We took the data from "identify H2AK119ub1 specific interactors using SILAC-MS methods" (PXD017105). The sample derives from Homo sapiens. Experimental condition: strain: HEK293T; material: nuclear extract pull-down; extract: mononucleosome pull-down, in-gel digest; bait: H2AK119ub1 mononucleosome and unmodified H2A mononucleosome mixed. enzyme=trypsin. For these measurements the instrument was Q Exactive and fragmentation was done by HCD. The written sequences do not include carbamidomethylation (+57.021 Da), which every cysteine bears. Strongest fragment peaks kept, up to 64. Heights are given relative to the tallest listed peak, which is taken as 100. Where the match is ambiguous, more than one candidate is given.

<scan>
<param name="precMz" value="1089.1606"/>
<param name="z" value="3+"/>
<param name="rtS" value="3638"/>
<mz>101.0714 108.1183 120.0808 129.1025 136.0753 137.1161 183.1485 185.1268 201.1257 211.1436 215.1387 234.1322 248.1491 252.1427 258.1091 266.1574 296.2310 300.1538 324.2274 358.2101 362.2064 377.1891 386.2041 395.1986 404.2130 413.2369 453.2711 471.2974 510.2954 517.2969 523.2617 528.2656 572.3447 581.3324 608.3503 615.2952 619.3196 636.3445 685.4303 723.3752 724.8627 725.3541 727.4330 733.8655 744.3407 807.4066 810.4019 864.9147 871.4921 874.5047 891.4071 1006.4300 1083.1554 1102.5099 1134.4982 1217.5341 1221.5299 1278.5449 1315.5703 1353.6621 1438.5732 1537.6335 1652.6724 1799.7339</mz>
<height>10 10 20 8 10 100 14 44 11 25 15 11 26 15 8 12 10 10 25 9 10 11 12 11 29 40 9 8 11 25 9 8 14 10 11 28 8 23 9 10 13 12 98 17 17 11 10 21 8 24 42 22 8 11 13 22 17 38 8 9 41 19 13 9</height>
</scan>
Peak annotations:
101.0714: immonium Q
120.0808: immonium F
136.0753: immonium Y
185.1268: y1
248.1491: b2-18
252.1427: int DK[Label:13C(6)15N(2)]
258.1091: int EQ
266.1574: b2
300.1538: y2
377.1891: b3-18
395.1986: b3
413.2369: y3
523.2617: b4
528.2656: y4
608.3503: a5
615.2952: y5
619.3196: b5-17
636.3445: b5
723.3752: b6
724.8627: b12-18^2+
725.3541: b12-17^2+
733.8655: b12^2+
744.3407: y6
807.4066: b13^2+
810.4019: b7
864.9147: b14^2+
891.4071: y7
1006.4300: y8
1083.1554: p-18^3+
1102.5099: b9
1134.4982: y9
1217.5341: b10
1221.5299: y10
1278.5449: y11
1315.5703: y22^2+
1353.6621: b11
1438.5732: y12
1537.6335: y13
1652.6724: y14
1799.7339: y15
Assignment: K[Label:13C(6)15N(2)]EEQLSSYEDK[Label:13C(6)15N(2)]LFDVCGSQDFESDLDR[Label:13C(6)15N(4)]
How sure: 99%
Molecular formula: C119[13C]18H207N27[15N]8O54S; Precursor error: -0.5 ppm; Intensity explained: 58%; Backbone bonds with an ion: 24 of 26; Organism: Homo sapiens; Measured neutral mass: 3264.460 Da; Residues the ladder does not order: K1-E2, Y8-E9